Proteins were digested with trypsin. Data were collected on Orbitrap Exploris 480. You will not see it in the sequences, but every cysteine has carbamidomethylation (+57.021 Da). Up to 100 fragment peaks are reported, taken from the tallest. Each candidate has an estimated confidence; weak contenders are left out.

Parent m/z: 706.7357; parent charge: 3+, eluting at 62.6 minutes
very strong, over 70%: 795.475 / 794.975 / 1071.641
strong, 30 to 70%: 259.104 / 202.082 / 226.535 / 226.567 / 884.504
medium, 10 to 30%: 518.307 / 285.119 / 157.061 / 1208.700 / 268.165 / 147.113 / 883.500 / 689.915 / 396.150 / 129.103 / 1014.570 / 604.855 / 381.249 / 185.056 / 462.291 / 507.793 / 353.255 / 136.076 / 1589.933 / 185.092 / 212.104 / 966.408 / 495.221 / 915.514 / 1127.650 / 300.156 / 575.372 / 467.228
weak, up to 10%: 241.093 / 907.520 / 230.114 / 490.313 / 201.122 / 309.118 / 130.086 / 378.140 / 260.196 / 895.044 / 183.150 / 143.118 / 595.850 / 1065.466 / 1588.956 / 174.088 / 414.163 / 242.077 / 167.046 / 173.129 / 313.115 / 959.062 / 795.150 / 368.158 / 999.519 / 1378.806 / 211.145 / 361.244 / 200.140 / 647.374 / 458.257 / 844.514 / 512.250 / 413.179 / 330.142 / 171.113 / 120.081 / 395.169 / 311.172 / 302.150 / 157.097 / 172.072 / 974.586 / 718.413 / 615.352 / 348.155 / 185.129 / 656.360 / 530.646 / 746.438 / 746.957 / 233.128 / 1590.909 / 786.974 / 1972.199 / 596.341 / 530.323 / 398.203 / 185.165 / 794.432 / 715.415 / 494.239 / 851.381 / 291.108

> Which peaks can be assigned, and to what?
- 147.113: y1
- 260.196: y2
- 361.244: y3
- 462.291: y4
- 575.372: y5
- 974.586: y9
- 1071.641: y10
- 1208.700: y11
- 604.855: y11^2+
- 1378.806: y13
- 689.915: y13^2+
- 746.438: y14^2+
- 1588.956: y15
- 794.975: y15^2+
- 844.514: y16^2+
- 895.044: y17^2+
- 959.062: y19^2+
- 202.082: b2
- 259.104: b3
- 330.142: b4
- 129.103: y1-18
- 130.086: y1-17
- 595.850: y11-18^2+
- 596.341: y11-17^2+
- 185.056: b2-17
- 241.093: b3-18
- 242.077: b3-17
- 313.115: b4-17
- 413.179: b5-18
- 414.163: b5-17
- 512.250: b6-18
- 174.088: a2
- 212.104: int(GAT-18)
- 230.114: int(GAT)
- 268.165: int(PIG)
- 381.249: int(PIGI)
- 398.203: int(PSNV)
- 518.307: int(PIGIH)
- 795.475: y15^2+ M+1

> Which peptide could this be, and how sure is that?
SNGATVPIGIHPSNVVITTIK 99%